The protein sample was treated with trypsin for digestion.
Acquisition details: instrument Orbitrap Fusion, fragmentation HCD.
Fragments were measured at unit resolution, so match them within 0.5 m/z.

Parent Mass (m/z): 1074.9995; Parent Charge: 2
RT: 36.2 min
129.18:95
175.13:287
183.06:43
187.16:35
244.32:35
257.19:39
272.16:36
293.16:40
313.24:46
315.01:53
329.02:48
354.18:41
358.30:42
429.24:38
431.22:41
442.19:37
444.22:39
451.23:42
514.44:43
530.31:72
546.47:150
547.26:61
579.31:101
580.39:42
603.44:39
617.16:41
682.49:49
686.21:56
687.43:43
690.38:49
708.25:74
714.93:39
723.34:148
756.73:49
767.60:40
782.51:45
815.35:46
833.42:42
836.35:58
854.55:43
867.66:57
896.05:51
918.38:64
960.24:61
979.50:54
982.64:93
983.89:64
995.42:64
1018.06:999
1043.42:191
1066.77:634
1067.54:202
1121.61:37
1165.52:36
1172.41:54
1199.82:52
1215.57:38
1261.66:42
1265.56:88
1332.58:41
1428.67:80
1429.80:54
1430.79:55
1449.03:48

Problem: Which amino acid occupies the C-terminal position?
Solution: Arginine, symbol R.

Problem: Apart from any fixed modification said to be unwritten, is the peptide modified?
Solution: Modifications to report: none.

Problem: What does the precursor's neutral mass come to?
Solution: 2147.984 Da, from (m/z − 1.00728) × 2.

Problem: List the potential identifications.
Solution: {"DAQQSSSPAADNLREQFER": "99%"}

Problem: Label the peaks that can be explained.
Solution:
175.13: y1 +R
451.23: y3 +FE
579.31: y4 +Q
708.25: y5 +E
723.34: y12²⁺
187.16: b2 +DA
315.01: b3 +Q
530.31: b5 +QS
617.16: b6 +S
1172.41: b12
690.38: y5-H2O
1428.67: y12-NH3
686.21: b7-H2O
580.39: y4 iso1
1429.80: y12-NH3 iso1

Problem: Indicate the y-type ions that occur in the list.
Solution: y1, y3, y4, y5 and y12.

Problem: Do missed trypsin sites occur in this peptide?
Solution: Missed cleavage count: 1; located after R14.

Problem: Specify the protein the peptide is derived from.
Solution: Ubiquitin conjugation factor E4 A (UBE4A, Q14139), residues 545 to 563.

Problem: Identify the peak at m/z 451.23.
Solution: m/z 451.23 is due to y3, that is, the last 3 residues (FER), charge 1+.